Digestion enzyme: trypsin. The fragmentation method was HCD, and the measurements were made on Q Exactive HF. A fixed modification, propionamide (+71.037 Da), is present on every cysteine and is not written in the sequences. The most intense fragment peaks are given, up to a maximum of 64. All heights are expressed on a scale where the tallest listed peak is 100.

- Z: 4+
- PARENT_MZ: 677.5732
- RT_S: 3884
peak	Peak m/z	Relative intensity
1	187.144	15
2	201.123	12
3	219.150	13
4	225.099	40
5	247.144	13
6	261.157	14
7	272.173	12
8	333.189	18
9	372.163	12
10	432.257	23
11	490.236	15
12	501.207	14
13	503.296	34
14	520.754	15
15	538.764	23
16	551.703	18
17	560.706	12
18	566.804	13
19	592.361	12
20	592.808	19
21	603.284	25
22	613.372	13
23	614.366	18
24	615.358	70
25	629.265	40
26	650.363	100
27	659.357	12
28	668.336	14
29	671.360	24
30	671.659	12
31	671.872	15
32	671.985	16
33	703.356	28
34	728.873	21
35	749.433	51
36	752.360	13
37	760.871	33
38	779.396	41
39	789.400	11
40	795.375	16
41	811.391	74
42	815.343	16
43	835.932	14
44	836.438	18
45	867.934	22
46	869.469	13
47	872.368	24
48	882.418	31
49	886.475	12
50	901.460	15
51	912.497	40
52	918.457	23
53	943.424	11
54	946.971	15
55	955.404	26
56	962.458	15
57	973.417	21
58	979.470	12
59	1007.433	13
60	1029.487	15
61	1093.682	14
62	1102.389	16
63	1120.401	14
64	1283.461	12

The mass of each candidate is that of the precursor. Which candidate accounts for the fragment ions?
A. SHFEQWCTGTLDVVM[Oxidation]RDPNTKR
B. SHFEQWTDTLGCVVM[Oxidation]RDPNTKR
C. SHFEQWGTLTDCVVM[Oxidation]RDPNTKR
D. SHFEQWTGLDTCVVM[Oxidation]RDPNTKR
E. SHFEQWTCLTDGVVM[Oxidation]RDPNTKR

C, peptide SHFEQWGTLTDCVVM[Oxidation]RDPNTKR.

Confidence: 0.99
Peak assignments: 615.36 is y5 | 886.48 is y7 | 566.80 is y9^2 | 703.36 is y11^2 | 760.87 is y12^2 | 811.39 is y13^2 | 867.93 is y14^2 | 918.46 is y15^2 | 946.97 is y16^2 | 225.10 is b2 | 372.16 is b3 | 501.21 is b4 | 629.27 is b5 | 815.34 is b6 | 872.37 is b7 | 973.42 is b8 | 869.47 is y7-NH3 | 671.36 is y11-CH4SO^2 | 728.87 is y12-CH4SO^2 | 752.36 is y12-NH3^2 | 779.40 is y13-CH4SO^2 | 835.93 is y14-CH4SO^2 | 955.40 is b8-H2O | 836.44 is y14-CH4SO^2 M+1